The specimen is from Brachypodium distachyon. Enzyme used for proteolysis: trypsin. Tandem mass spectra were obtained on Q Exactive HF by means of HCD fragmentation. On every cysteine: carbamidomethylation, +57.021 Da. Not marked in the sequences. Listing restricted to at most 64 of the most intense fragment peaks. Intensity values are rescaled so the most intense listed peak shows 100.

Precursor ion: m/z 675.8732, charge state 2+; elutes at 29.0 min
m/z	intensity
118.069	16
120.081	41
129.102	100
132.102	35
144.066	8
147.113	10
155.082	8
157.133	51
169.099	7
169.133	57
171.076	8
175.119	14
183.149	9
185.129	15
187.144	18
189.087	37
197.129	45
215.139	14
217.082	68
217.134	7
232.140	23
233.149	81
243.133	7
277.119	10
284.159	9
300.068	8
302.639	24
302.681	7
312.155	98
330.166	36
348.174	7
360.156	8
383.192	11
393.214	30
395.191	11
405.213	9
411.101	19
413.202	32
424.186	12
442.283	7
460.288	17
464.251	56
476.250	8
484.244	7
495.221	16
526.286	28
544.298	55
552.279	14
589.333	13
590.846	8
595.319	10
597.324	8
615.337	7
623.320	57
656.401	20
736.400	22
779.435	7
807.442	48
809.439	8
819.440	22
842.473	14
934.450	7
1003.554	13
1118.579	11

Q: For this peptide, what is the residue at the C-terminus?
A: That is leucine or isoleucine (L/I).

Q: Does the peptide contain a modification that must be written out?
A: No, none to report.

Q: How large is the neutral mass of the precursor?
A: 1349.732 Da [(m/z − 1.00728) × 2].

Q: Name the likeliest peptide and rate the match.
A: AIKFEFAPVDTI
Match confidence: very high, 99%
Not ruled out: none in contention

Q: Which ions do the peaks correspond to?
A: 312.16 -> int(PVD), 233.15 -> y2+, 544.30 -> y5+, 157.13 -> a2+, 807.44 -> b7+, 120.08 -> immonium F, 330.17 -> y3-H2O+, 132.10 -> y1+, 413.20 -> int(PVDT), 526.29 -> y5-H2O+, 736.40 -> b6+, 460.29 -> b4+, 495.22 -> int(FEFA), 185.13 -> b2+, 552.28 -> int(KFEF), 215.14 -> y2-H2O+, 589.33 -> b5+, 1003.55 -> b9+, 424.19 -> int(FEF), 383.19 -> int(APVD), 1118.58 -> b10+, 405.21 -> int(KFE), 597.32 -> y6-H2O+, 348.17 -> y3+, 615.34 -> y6+, 442.28 -> b4-H2O+